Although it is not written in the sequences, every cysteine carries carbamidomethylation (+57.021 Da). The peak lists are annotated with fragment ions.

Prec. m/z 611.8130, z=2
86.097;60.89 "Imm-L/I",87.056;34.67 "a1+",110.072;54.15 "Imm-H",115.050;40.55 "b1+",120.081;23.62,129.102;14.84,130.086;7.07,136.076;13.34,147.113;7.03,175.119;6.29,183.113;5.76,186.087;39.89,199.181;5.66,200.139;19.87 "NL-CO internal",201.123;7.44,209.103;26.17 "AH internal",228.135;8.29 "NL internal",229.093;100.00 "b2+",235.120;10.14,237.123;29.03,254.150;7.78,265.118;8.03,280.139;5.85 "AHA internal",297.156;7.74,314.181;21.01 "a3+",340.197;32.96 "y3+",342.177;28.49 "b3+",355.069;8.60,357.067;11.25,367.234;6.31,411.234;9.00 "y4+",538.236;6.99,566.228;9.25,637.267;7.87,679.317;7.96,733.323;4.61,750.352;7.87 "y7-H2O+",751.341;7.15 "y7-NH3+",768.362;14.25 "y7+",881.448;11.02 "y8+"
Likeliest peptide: (+43.01)-ANLLNNEAHAI (99%)
Elemental formula: C51H83N17O18
Theoretical neutral mass: 1221.6102 Da
Mass error: +1.0 ppm
Intensity explained: 65%
Cleavages seen: 6 of 10
Taxon: Homo sapiens
Neutral mass: 1221.611 Da
Order not shown by the fragments: N5-E7, H9-I11

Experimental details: Sample origin: Homo sapiens. Recorded for this sample: material: lung tissue; clinical group: lung squamous cell carcinoma tumor; method: label-free LC-MS/MS, Q Exactive, basic reversed-phase fractionation; fraction: bRPLC fraction 06. Fragment ions were generated by HCD.